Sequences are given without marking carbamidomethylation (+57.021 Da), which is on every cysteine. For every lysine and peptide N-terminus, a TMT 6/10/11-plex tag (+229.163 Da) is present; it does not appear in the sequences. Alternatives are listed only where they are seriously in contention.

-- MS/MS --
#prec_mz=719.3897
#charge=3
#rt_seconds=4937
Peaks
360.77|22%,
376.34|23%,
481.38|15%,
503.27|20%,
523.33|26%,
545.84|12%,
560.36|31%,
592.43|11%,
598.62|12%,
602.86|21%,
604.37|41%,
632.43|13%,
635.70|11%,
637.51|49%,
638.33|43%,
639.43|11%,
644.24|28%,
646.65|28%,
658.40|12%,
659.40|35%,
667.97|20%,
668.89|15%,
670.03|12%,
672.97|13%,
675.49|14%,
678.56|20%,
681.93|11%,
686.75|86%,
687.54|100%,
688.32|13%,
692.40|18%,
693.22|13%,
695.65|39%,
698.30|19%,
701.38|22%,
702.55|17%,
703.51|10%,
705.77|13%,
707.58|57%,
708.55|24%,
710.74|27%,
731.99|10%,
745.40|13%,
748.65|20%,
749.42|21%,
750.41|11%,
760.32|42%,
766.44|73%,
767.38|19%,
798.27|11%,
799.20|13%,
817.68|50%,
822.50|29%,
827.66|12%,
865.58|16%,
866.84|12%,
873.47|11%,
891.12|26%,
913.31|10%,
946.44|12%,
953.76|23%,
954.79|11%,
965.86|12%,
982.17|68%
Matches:
* QPHQIQENSVQDFK, 0.99
Modified residues: only the fixed ones | Calculated mass: 2155.1428 Da | Precursor error: +2.1 ppm | Backbone bonds with an ion: 10 of 13 | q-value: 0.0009 | Species: Homo sapiens | Order not fixed by the main ion series: Q1-H3, I5-Q6
Fragment ions: {"y4": 766.44, "b12^2": 817.68, "b9-18^2": 637.51, "b11^2": 760.32, "b10^2": 695.65, "b9^2": 646.65, "y2": 523.33, "b13^2 or y13-18^2": 891.12, "y1": 376.34, "b4^2": 360.77, "b8^2": 602.86, "y4 M+1": 767.38, "y5": 865.58, "b6^2": 481.38, "y8^2": 598.62, "b7^2": 545.84, "b3": 592.43}

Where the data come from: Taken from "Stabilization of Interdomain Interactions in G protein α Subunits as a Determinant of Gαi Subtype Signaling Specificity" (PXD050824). Sample from Homo sapiens. Protein cleavage by trypsin. The mass spectrometer used was Orbitrap Fusion, with CID as the fragmentation method. The fragment scans are low resolution (about ±0.5 m/z).